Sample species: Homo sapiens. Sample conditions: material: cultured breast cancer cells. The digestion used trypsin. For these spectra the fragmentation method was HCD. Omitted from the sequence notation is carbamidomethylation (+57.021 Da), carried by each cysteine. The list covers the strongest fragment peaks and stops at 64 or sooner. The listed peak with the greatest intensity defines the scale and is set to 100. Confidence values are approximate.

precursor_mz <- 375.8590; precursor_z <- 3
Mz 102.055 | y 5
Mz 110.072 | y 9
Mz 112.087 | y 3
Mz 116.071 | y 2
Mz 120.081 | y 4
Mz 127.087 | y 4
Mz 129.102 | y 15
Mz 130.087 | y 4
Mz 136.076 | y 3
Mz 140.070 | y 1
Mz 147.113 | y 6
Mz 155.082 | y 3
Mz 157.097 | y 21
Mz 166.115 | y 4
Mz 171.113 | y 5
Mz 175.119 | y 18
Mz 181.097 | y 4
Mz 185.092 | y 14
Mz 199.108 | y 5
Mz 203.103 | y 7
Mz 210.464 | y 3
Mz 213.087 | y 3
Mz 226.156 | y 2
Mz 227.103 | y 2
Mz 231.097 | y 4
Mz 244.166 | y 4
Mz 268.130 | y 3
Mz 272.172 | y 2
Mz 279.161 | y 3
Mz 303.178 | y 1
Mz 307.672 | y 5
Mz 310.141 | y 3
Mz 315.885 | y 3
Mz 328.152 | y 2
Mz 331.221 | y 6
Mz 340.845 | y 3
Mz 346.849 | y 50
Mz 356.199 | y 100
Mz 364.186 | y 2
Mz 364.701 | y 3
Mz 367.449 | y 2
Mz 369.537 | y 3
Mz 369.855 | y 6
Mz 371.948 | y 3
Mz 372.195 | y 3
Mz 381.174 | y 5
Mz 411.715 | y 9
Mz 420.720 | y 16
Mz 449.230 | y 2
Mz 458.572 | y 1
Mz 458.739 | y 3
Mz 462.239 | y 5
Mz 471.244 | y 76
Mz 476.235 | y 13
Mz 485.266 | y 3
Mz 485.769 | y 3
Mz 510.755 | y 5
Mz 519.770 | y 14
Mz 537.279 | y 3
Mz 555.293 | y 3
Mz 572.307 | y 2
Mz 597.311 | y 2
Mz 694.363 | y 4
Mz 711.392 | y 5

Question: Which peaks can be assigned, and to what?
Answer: 175.119 (y1) | 331.221 (y2) | 166.115 (y2++) | 279.161 (y4++) | 307.672 (y5++) | 711.392 (y6) | 356.199 (y6++) | 420.720 (y7++) | 471.244 (y8++) | 519.770 (y9++) | 346.849 (y9+++) | 185.092 (b2) | 476.235 (b9++) | 597.311 (y5-NH3) | 694.363 (y6-NH3) | 411.715 (y7-H2O++) | 462.239 (y8-H2O++) | 268.130 (b3-H2O) | 157.097 (a2) | 369.855 (prec-H2O+++) | 127.087 (PG-CO internal) | 155.082 (PG internal) | 171.113 (PT-CO internal) | 181.097 (PT-H2O internal) | 199.108 (PT internal) | 203.103 (TE-CO internal) | 213.087 (TE-H2O internal) | 227.103 (EP internal) | 231.097 (TE internal) | 310.141 (PTE-H2O internal) | 328.152 (PTE internal) | 381.174 (EPGP internal) | 537.279 (PGPER internal) | 102.055 (imm E) | 112.087 (imm R-NH3)

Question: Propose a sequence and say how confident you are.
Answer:
1. SPTEPGPERR (99%)